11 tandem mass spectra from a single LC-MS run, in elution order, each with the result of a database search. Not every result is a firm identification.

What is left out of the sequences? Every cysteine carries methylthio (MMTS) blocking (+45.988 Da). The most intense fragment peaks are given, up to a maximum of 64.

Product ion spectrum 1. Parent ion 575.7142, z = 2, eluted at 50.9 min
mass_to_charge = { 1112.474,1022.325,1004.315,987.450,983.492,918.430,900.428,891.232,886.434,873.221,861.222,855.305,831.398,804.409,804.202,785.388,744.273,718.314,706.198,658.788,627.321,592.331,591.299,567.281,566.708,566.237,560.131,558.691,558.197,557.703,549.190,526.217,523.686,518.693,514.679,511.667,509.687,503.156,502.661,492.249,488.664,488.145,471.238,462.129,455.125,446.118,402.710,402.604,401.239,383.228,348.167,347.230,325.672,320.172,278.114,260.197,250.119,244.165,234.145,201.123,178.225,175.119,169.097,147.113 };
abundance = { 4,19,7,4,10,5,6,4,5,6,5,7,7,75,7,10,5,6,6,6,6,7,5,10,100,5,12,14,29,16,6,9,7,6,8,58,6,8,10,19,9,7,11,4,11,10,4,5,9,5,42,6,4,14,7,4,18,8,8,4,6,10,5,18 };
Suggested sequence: NYEDEDSLK with a calcium ion in place of two protons (+37.947 Da); the site is not settled 90%
Identified fragments: 147.113 is y1, 250.119 is a2, 260.197 is y2, 278.114 is b2, 347.230 is y3, 509.687 is y8-18(2+), 518.693 is y8(2+), 560.131 is b4, 566.708 is prec-18(2+), 591.299 is y5, 744.273 is y6, 804.202 is b6, 855.305 is y7-18, 873.221 is b7-18, 891.232 is b7, 1004.315 is b8

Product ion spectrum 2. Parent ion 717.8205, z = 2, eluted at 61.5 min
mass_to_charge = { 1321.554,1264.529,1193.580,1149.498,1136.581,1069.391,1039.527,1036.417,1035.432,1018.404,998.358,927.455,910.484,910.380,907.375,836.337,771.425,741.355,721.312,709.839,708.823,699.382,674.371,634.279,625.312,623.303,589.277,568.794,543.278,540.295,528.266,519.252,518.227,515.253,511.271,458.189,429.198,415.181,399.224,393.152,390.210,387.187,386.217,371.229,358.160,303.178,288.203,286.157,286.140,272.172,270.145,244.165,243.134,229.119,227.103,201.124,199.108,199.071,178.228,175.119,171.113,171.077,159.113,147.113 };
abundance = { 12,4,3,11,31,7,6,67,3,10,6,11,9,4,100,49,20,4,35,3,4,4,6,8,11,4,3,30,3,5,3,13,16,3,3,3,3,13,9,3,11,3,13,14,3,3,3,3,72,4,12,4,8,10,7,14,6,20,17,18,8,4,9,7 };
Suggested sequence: LGDLQ[Deamidated]ADSDESQR 99%
Identified fragments: 171.113 is b2, 175.119 is y1, 201.124 is internal-DL-28, 229.119 is internal-DL, 243.134 is internal-LQ[Deamidated], 286.140 is b3, 303.178 is y2, 358.160 is internal-DLQ[Deamidated], 371.229 is a4, 390.210 is y3, 399.224 is b4, 415.181 is internal-GDLQ[Deamidated], 429.198 is internal-DLQ[Deamidated]A, 519.252 is y4, 528.266 is b5, 634.279 is y5, 721.312 is y6, 836.337 is y7, 907.375 is y8, 1018.404 is y9-18, 1036.417 is y9, 1149.498 is y10, 1264.529 is y11, 1321.554 is y12

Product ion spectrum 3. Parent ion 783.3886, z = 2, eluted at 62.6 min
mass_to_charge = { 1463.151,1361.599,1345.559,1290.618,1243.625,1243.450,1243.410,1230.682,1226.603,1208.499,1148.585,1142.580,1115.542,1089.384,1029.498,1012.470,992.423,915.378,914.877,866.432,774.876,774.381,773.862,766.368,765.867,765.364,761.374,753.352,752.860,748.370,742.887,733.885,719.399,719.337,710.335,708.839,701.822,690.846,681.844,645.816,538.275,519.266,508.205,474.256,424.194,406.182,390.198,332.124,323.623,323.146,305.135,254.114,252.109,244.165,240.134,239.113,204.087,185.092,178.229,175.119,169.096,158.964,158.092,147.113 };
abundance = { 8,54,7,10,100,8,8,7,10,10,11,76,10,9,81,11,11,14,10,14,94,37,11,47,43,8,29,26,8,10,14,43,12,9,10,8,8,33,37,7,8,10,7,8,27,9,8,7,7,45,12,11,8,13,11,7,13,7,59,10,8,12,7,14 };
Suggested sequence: no reliable match

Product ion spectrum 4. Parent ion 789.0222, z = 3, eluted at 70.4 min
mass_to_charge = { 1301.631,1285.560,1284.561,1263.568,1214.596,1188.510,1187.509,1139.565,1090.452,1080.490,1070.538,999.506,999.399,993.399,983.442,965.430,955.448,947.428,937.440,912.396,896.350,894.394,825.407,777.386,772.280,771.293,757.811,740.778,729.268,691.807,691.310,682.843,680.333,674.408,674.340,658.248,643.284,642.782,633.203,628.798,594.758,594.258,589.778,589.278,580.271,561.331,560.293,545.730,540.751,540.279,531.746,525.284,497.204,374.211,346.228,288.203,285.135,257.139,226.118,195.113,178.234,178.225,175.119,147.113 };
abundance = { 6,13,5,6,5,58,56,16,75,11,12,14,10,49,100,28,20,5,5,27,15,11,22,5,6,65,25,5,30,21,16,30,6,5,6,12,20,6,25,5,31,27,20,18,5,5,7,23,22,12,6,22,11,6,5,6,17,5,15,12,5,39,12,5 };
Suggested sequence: ESSPPREEAPPPPPPTEDSCAK at M+1 90%
Identified fragments: 147.113 is y1, 195.113 is internal-PP, 497.204 is y9(2+), 531.746 is b10-18(2+), 540.751 is b10(2+), 545.730 is y10(2+), 580.271 is b11-18(2+), 589.278 is b11(2+), 589.778 is b11(2+)+i, 594.258 is y11(2+), 594.758 is y11(2+)+i, 628.798 is b12-18(2+), 642.782 is y12(2+), 643.284 is y12(2+)+i, 680.333 is internal-PPREEA, 691.310 is y13(2+), 691.807 is y13(2+)+i, 894.394 is b8-18, 896.350 is y8, 912.396 is b8, 947.428 is b18-17(2+), 955.448 is a9, 965.430 is b9-18, 983.442 is b9, 993.399 is y9, 1080.490 is b10, 1090.452 is y10, 1187.509 is y11, 1188.510 is y11+i, 1284.561 is y12, 1285.560 is y12+i

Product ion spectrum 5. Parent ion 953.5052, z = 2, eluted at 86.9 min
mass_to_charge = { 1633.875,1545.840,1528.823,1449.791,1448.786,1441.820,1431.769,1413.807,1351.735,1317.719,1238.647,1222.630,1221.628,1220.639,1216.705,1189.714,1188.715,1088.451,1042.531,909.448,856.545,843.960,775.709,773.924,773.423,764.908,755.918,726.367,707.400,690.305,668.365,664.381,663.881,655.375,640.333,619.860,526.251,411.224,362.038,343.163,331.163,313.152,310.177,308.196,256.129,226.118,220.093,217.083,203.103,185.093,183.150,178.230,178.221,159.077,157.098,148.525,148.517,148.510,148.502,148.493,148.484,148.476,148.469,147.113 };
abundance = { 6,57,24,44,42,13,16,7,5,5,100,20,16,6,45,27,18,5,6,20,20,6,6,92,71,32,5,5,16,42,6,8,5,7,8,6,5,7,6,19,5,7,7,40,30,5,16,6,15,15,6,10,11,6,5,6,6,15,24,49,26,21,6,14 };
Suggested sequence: TTASPPIPVRPVPQSSASN 99%
Identified fragments: 159.077 is internal-AS, 185.093 is b2-18, 203.103 is b2, 220.093 is y2, 226.118 is internal-PQ, 256.129 is b3-18, 308.196 is internal-PPI, 313.152 is internal-PQS, 343.163 is b4-18, 668.365 is b7, 690.305 is y7, 755.918 is b15-18(2+), 764.908 is y15-17(2+), 773.423 is y15(2+), 773.924 is y15(2+)+i, 843.960 is b17(2+), 1042.531 is y10, 1188.715 is a12, 1189.714 is a12+i, 1216.705 is b12, 1220.639 is y12-18, 1221.628 is y12-17, 1222.630 is y12-17+i, 1238.647 is y12, 1351.735 is y13, 1431.769 is y14-17, 1441.820 is b14, 1448.786 is y14, 1449.791 is y14+i, 1545.840 is y15

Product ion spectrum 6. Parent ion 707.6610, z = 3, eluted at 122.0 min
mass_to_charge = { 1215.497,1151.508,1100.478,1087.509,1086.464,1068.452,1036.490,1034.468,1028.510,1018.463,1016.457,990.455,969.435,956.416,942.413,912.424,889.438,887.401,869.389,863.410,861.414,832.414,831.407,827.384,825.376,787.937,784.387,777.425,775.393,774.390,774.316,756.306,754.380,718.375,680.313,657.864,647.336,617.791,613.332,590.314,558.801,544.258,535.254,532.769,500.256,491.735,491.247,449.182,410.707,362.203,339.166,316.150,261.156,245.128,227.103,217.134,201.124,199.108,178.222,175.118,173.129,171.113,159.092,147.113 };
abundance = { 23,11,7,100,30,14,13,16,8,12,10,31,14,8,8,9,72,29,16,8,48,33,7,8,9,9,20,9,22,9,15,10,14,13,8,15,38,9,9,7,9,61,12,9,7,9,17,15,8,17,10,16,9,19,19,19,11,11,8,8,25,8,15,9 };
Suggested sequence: EKEEEELFPESERPEML 90%
Identified fragments: 535.254 is y9-18(2+), 544.258 is y9(2+), 617.791 is y10(2+), 756.306 is b6-18, 774.316 is b6, 861.414 is y7, 869.389 is b7-18, 887.401 is b7, 990.455 is y8, 1016.457 is b8-18, 1034.468 is b8, 1087.509 is y9

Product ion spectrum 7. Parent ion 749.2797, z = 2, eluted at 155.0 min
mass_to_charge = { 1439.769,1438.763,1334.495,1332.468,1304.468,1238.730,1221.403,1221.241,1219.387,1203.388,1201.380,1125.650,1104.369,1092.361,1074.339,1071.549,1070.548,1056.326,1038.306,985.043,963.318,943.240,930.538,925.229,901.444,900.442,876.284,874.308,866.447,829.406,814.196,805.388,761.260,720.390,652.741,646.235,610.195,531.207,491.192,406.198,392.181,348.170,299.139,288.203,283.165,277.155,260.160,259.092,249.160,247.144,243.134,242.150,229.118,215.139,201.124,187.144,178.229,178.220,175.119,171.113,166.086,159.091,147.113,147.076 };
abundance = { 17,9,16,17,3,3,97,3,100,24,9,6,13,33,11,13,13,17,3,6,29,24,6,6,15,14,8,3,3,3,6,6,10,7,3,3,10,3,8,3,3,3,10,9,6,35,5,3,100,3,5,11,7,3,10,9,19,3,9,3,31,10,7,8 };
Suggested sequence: YLEESDDDDDLF with a sodium ion in place of a proton (+21.982 Da) (unlocalised) 90%
Identified fragments: 166.086 is y1, 201.124 is internal-DL-28, 215.139 is internal-LE-28, 229.118 is internal-DL, 243.134 is internal-LE, 249.160 is a2, 259.092 is internal-EE, 277.155 is b2, 406.198 is b3, 531.207 is y4, 646.235 is y5, 761.260 is y6, 876.284 is y7, 963.318 is y8, 1092.361 is y9, 1104.369 is b9, 1201.380 is b10-18, 1203.388 is y10-18, 1219.387 is b10, 1221.403 is y10, 1332.468 is b11, 1334.495 is y11

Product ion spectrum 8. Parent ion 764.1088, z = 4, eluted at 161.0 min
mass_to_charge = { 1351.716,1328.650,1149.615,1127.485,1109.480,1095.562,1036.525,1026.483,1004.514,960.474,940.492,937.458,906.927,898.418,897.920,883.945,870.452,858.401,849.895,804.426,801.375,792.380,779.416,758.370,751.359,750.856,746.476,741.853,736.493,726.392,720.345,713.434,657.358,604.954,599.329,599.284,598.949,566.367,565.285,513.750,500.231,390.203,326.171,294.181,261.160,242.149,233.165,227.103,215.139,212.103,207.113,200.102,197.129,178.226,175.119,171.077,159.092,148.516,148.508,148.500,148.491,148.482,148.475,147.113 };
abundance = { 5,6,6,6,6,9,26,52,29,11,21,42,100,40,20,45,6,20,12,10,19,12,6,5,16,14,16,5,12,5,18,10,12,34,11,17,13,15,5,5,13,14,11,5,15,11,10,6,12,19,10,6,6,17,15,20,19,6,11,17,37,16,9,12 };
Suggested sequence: LTSLQNFSSCLPNTCTTLVSNHSLSHR at M+1 99%
Identified fragments: 175.119 is y1, 197.129 is b2-18, 212.103 is internal-PN, 215.139 is b2, 242.149 is internal-LQ, 599.329 is y5, 604.954 is y16(3+), 657.358 is b6, 741.853 is y13-18(2+), 750.856 is y13(2+), 751.359 is y13(2+)+i, 792.380 is y14-18(2+), 801.375 is y14(2+), 804.426 is b7, 849.895 is y15-17(2+), 858.401 is y15(2+), 897.920 is y16-18(2+), 898.418 is y16-17(2+), 906.927 is y16(2+), 937.458 is y8, 960.474 is b9-18, 1036.525 is y9, 1109.480 is b10-18, 1127.485 is b10, 1149.615 is y10, 1351.716 is y12

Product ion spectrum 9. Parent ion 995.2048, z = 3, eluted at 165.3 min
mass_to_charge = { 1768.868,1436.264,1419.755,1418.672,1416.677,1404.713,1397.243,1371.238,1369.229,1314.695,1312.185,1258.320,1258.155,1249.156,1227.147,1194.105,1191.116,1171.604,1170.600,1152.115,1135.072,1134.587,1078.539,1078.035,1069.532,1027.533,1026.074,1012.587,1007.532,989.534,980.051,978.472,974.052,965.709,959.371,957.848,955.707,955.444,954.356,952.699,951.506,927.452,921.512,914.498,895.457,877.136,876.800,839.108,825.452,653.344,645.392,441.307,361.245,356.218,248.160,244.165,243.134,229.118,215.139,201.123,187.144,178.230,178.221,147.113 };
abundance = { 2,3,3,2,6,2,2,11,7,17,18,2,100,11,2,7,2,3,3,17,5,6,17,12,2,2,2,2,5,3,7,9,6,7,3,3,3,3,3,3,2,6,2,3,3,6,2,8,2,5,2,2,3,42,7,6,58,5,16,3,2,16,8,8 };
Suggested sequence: LELLPDTLLRPSPLLATGQPSGSEDLTK with a sodium ion in place of a proton (+21.982 Da); the site is not settled 40%
Identified fragments: 147.113 is y1, 201.123 is internal-DL-28, 215.139 is a2, 229.118 is internal-DL, 243.134 is b2, 248.160 is y2, 356.218 is b3, 361.245 is y3, 876.800 is y25(3+), 877.136 is y25(3+)+i, 914.498 is y26(3+), 989.534 is prec-17(3+), 1152.115 is y22(2+), 1249.156 is y24-18(2+), 1258.155 is y24(2+), 1312.185 is b25(2+), 1314.695 is y25(2+), 1371.238 is y26(2+)

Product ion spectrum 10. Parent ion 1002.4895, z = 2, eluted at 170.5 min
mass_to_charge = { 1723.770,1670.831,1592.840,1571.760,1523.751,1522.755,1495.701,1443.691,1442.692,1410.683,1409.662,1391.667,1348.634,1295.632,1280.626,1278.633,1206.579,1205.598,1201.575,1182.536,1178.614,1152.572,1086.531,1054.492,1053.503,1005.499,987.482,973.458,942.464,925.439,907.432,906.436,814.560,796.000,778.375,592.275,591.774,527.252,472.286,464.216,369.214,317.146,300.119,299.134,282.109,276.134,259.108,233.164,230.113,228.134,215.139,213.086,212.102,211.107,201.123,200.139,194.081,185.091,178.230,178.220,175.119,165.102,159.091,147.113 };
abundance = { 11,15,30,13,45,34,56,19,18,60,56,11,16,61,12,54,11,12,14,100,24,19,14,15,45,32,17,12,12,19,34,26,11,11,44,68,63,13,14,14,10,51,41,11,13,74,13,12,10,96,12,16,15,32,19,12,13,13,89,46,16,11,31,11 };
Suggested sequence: VQPLEDHSVFQELFQTS 90%
Identified fragments: 200.139 is a2, 211.107 is b2-17, 228.134 is b2, 317.146 is y3-18, 464.216 is y4-18, 592.275 is internal-PLEDH, 906.436 is b8, 987.482 is b9-18, 1005.499 is b9, 1152.572 is b10, 1280.626 is b11, 1391.667 is b12-18, 1409.662 is b12, 1522.755 is b13, 1523.751 is b13+i

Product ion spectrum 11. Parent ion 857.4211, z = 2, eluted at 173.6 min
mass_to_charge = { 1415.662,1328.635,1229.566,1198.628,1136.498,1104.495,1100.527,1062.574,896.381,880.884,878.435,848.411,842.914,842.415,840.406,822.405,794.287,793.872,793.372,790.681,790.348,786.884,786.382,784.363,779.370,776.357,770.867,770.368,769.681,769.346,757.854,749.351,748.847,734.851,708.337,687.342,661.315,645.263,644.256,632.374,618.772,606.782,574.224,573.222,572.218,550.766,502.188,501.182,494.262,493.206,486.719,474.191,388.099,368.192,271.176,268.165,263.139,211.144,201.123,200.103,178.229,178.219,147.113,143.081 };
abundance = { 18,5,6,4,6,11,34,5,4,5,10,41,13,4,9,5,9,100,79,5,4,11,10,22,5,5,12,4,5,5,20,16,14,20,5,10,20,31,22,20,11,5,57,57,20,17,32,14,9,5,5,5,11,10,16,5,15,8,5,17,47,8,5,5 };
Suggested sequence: AAGVSVEPFWPGLFAK + a calcium ion in place of two protons (+37.947 Da) (site open) 90%
Identified fragments: 143.081 is b2, 147.113 is y1, 200.103 is b3, 201.123 is y2-17, 368.192 is b5-18, 632.374 is y6, 708.337 is y12(2+), 749.351 is y13-17(2+), 786.382 is y14(2+), 786.884 is y14(2+)+i, 848.411 is prec-18(2+), 896.381 is b9, 1062.574 is y9, 1229.566 is y10, 1328.635 is y11, 1415.662 is y12

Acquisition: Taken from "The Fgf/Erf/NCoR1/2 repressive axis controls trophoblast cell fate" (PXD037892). Sample origin: Mus musculus. Conditions of this sample: strain: TSGFP trophoblast stem cell line; material: trophoblast stem cells; genotype: Tbl1x-3xFlag overexpression; treatment: PD0325901; dose: 3 µM; extract: anti-FLAG co-immunoprecipitation of nuclear extract, on-bead digest; method: Orbitrap Fusion Lumos. Peptides were produced with trypsin as the protease. Fragment ions were generated by HCD.